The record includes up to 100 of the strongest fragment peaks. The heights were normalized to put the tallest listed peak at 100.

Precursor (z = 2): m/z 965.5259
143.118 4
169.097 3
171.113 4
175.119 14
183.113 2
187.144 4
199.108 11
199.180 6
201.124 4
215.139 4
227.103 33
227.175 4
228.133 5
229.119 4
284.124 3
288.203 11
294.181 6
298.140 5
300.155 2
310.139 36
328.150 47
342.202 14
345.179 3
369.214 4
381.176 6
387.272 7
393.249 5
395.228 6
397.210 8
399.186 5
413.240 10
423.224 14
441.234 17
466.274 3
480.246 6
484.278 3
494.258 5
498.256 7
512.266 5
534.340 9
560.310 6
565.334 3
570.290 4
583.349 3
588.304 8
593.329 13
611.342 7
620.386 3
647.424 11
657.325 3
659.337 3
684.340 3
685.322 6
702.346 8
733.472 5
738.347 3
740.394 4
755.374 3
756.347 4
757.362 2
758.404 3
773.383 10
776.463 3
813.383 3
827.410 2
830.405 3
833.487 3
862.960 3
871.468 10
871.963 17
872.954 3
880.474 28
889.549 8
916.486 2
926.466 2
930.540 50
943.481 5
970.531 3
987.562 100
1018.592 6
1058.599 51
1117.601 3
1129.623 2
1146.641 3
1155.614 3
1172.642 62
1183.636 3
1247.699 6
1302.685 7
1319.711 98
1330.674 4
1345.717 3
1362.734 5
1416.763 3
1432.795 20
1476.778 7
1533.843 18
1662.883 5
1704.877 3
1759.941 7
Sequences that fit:
- VAPETIFNAGPGELFVLR (99%)
Molecular formula: C90H140N22O25 | Calculated mass: 1929.0360 Da | Precursor error: +0.6 ppm | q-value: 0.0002 | Precursor neutral mass: 1929.037 Da | Stretches of unproven order: V1-A2
Peak identities:
a2: 143.118
internal-AP: 169.097
b2: 171.113
y1: 175.119
internal-TI-CO: 187.144
internal-PE-CO: 199.108
internal-TI: 215.139
internal-PE: 227.103
internal-PGE: 284.124
y2: 288.203
internal-APE: 298.140
internal-GEL: 300.155
internal-PET-H2O: 310.139
internal-PET: 328.150
a4: 369.214
y3: 387.272
b4: 397.210
internal-APET: 399.186
internal-PETI: 441.234
b5-H2O: 480.246
b5: 498.256
y4: 534.340
a6: 583.349
internal-PETIF: 588.304
b6-H2O: 593.329
b6: 611.342
y5: 647.424
internal-PETIFN: 702.346
b7-H2O: 740.394
b7: 758.404
y6: 776.463
y7: 833.487
y16-H2O²⁺: 871.468
y16-NH3²⁺: 871.963
y16²⁺: 880.474
b9-NH3: 926.466
y8: 930.540
b9: 943.481
y9-NH3: 970.531
y9: 987.562
y10: 1058.599
y11-NH3: 1155.614
y11: 1172.642
y12-NH3: 1302.685
y12: 1319.711
y13: 1432.795
y14: 1533.843
y15: 1662.883
y16: 1759.941

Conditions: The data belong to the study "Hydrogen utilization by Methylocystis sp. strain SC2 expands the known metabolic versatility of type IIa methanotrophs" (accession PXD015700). Organism: Methylocystis hydrogenophila. Sample details: strain: SC2; material: cells. Protein digestion was performed with trypsin. Measurements were performed with Q Exactive as the instrument.